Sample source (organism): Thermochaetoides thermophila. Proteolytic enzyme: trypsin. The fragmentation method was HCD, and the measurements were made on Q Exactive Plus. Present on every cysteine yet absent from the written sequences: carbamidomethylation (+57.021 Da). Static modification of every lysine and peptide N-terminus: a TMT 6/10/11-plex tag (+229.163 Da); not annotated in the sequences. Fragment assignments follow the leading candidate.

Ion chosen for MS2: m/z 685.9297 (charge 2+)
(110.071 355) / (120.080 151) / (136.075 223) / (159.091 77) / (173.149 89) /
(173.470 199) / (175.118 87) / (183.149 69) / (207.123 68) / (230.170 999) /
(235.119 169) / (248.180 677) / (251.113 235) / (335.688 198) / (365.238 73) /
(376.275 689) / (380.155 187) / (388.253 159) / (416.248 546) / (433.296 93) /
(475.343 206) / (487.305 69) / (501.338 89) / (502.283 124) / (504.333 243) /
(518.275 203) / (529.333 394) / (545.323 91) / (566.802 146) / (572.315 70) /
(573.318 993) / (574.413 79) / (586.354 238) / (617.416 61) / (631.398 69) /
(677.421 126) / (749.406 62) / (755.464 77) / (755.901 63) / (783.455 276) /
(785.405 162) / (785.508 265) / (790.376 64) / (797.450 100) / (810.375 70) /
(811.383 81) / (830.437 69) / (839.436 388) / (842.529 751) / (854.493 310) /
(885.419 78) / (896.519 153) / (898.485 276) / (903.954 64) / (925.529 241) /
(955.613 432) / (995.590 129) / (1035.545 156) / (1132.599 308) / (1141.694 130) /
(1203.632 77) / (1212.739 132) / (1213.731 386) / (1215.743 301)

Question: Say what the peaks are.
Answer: {"whole tag": 230.170, "y6": 842.529, "y1": 376.275, "b1": 416.248, "y7": 955.613, "b2": 529.333, "y5": 785.508, "b3": 586.354, "y2": 475.343, "a1": 388.253, "b6": 896.519, "b7": 995.590, "p-NH3(2+)": 677.421, "b5": 797.450, "a2": 501.338, "y3": 574.413, "Imm-W": 159.091}

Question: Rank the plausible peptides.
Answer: WIGPNVVK
Conf.: 99%
Runners-up: -

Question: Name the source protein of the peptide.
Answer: Mediator of RNA polymerase II transcription subunit 1 (CTHT_0063280, G0SEC7, Chaetomium thermophilum), residues 355 to 362.